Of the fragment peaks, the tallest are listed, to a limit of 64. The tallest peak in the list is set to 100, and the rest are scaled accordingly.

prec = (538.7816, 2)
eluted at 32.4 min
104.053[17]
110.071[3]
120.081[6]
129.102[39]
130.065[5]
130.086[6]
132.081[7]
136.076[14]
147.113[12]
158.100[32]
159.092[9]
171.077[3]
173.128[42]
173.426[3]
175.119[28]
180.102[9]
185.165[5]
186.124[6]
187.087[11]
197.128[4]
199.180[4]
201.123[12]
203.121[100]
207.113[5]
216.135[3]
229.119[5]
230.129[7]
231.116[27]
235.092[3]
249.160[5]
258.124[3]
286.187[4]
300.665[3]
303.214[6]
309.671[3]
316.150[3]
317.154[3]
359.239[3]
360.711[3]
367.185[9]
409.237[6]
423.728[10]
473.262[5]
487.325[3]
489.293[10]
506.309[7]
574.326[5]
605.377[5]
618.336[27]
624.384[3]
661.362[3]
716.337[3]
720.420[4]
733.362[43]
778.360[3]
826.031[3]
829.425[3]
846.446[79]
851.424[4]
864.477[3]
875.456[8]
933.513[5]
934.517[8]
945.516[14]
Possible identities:
#1 MVLDEWKR	very high
Intensity explained: 57% | Bond coverage: 7 of 7 | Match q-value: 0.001 | Residues the ladder does not order: none
Peak assignments:
  175.119 y1
  303.214 y2
  489.293 y3
  618.336 y4
  309.671 y4++
  733.362 y5
  367.185 y5++
  846.446 y6
  423.728 y6++
  945.516 y7
  473.262 y7++
  231.116 b2
  286.187 y2-NH3
  300.665 y4-H2O++
  716.337 y5-NH3
  829.425 y6-NH3
  203.121 a2
  201.123 internal LD-CO
  229.119 internal LD
  104.053 imm. M
  159.092 imm. W

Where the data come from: enzyme=trypsin. The spectra come from Orbitrap Fusion, and fragmentation was by HCD.